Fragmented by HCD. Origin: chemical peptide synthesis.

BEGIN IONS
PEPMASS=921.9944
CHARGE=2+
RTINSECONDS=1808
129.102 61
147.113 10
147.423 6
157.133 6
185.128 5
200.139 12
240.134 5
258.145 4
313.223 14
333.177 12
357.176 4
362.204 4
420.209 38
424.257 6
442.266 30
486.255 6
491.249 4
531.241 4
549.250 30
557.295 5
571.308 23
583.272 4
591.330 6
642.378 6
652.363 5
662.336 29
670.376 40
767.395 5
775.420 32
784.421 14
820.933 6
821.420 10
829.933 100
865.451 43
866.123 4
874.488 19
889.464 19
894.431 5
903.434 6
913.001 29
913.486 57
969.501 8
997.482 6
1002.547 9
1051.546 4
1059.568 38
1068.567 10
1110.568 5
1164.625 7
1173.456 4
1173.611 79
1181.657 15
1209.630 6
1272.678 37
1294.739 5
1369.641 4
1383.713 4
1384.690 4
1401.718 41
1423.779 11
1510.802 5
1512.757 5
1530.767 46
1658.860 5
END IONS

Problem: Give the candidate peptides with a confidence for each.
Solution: IAKEEVNGQVLLESGEK, probability 0.99

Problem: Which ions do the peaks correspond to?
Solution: 129.102 = y1-18; 147.113 = y1; 157.133 = a2; 185.128 = b2; 200.139 = internal-AK; 258.145 = y2-18; 313.223 = b3; 333.177 = y3; 420.209 = y4; 424.257 = b4-18; 442.266 = b4; 486.255 = internal-KEEV; 531.241 = y5-18; 549.250 = y5; 571.308 = b5; 591.330 = b11^2; 642.378 = a6; 652.363 = b6-18; 662.336 = y6; 670.376 = b6; 767.395 = b7-17; 775.420 = y7; 784.421 = b7; 820.933 = y15-18^2; 821.420 = y15-17^2; 829.933 = y15^2; 865.451 = y16^2; 874.488 = y8; 913.486 = parent-17^2; 969.501 = b9; 1002.547 = y9; 1051.546 = b10-17; 1059.568 = y10; 1068.567 = b10; 1164.625 = b11-17; 1173.611 = y11; 1181.657 = b11; 1272.678 = y12; 1294.739 = b12; 1383.713 = y13-18; 1384.690 = y13-17; 1401.718 = y13; 1423.779 = b13; 1510.802 = b14; 1512.757 = y14-18; 1530.767 = y14; 1658.860 = y15

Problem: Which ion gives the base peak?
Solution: m/z 829.933 is labelled y15^2, which refers to the last 15 residues (KEEVNGQVLLESGEK), charge 2+.

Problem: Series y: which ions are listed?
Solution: y1, y3, y4, y5, y6, y7, y8, y9, y10, y11, y12, y13, y14, y15 and y16.

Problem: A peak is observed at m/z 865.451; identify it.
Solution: m/z 865.451 is due to y16^2, that is, the last 16 residues (AKEEVNGQVLLESGEK), charge 2+.